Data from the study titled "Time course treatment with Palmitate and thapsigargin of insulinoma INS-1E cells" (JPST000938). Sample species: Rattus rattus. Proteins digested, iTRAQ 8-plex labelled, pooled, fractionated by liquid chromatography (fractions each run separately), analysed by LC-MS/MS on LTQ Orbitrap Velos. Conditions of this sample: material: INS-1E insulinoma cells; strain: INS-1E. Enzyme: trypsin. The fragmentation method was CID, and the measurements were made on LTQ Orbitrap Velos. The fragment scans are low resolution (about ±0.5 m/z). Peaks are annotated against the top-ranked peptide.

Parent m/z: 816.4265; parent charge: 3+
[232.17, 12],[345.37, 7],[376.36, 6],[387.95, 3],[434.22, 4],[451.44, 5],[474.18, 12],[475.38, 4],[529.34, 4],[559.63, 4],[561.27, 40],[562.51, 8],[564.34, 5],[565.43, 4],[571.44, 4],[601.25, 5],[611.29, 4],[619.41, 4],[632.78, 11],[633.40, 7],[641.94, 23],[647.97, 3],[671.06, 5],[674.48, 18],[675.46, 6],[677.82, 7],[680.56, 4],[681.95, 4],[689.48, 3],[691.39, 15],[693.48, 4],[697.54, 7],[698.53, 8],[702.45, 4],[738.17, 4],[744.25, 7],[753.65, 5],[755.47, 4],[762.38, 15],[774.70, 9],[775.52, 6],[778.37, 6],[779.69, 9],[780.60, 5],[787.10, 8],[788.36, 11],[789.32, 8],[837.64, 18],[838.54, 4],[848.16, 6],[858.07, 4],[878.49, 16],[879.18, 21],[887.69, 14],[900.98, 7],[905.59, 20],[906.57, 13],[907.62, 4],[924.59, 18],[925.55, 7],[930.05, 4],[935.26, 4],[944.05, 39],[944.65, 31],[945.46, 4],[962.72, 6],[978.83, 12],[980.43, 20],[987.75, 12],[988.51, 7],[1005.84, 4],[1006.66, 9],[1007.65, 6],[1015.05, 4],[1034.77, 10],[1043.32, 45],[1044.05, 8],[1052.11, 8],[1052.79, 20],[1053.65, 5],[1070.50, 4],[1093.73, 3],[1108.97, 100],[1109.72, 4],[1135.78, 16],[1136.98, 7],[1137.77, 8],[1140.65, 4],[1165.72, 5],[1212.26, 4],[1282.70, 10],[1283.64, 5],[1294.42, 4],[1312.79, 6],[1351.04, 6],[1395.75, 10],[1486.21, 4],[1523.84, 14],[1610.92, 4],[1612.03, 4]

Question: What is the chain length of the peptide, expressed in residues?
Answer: A total of 19 residues.

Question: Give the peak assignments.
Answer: 232.17 is y2 +GR, 345.37 is y3 +I, 474.18 is y4 +E, 561.27 is y5 +S, 674.48 is y6 +I, 837.64 is y7 +Y, 924.59 is y8 +S, 1165.72 is y10 +LQ, 1312.79 is y11 +M(+15.99), 879.18 is y15^2, 376.36 is b1 +(+304.21)-A, 691.39 is b4 +SVE, 905.59 is b6 +TL, 1006.66 is b7 +T, 1135.78 is b8 +E, 1282.70 is b9 +M(+15.99), 641.94 is b9^2, 1395.75 is b10 +L, 698.53 is b10^2, 1523.84 is b11 +Q, 762.38 is b11^2, 1610.92 is b12 +S, 987.75 is b15^2 +YIS, 1052.11 is b16^2 +E, 1108.97 is b17^2 +I, 632.78 is b9-H2O^2, 878.49 is b13-H2O^2, 1043.32 is b16-H2O^2, 887.69 is b13^2 or b6-H2O, 475.38 is y4 13C, 675.46 is y6 13C, 838.54 is y7 13C, 906.57 is b6 13C, 925.55 is y8 13C, 1007.65 is b7 13C, 1283.64 is b9 13C, 1612.03 is b12 13C

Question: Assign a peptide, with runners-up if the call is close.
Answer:
1. (+304.21)-ASVETLTEM(+15.99)LQSYISEIGR | 0.99

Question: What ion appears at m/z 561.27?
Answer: You are looking at y5 at m/z 561.27, which corresponds to the last 5 residues (SEIGR), charge 1+.

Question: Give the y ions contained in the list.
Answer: y2, y3, y4, y5, y6, y7, y8, y10, y11 and y15.

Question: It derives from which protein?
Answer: Transcription initiation factor TFIID subunit 8 (Taf8, D3ZY89, Rattus norvegicus), residues 93 to 111.

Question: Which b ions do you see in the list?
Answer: b1, b4, b6, b7, b8, b9, b10, b11, b12, b15, b16 and b17.